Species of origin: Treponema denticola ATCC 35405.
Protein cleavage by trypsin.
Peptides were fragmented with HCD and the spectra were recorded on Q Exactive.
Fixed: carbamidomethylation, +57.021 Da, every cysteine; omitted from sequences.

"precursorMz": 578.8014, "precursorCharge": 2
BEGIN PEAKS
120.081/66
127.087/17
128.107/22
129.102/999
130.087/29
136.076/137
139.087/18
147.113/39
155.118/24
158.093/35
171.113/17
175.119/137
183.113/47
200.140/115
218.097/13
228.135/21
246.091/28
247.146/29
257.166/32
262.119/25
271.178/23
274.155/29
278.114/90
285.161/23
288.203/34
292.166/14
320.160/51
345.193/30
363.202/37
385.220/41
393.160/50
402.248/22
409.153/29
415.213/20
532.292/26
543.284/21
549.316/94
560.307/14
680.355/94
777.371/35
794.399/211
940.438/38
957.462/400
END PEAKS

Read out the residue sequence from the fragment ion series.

A precursor at m/z 578.8014 with charge 2+ means a neutral mass of 1155.588 Da.

y ladder as read from the C-terminus, with water plus a proton (19.018) as the base:
y1 175.119: +156.101 = R
y2 288.203: +113.084 = L/I
y3 402.248: +114.045 = N
y4 549.316: +147.068 = F
y5 680.355: +131.039 = M
y6 794.399: +114.044 = N
y7 957.462: +163.063 = Y
Going from the last y ion to the whole peptide (MH+): 199.13 = a gap (could be A + K, in either order)

b series from the N-terminal end, starting value H+ (1.007):
b2 200.140: +199.133 = a gap (could be A + K, in either order)
b3 363.202: +163.062 = Y

Putting the steps together: (199.133 Da)YNMFNLR. This is not a full sequence. L = Leu or Ile.

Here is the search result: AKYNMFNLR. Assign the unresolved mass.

The gap of 199.133 is AK, calculated 199.132.
Its calculated mass is 1155.586 Da, and the precursor gives 1155.588.

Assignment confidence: 0.99
Fragment ions:
imm F 120.08
imm Y 136.08
y1-NH3+ 158.09
y1+ 175.12
b2-NH3+ 183.11
b2+ 200.14
internal NM-CO 218.10
internal NL 228.14
internal NM 246.09
internal FN 262.12
y2-NH3+ 271.18
internal YN 278.11
y2+ 288.20
internal KY 292.17
b3-H2O+ 345.19
b3+ 363.20
y3-NH3+ 385.22
internal NMF 393.16
y3+ 402.25
internal YNM 409.15
y4-NH3+ 532.29
y8++ 543.28
y4+ 549.32
y5+ 680.36
y6-NH3+ 777.37
y6+ 794.40
y7-NH3+ 940.44
y7+ 957.46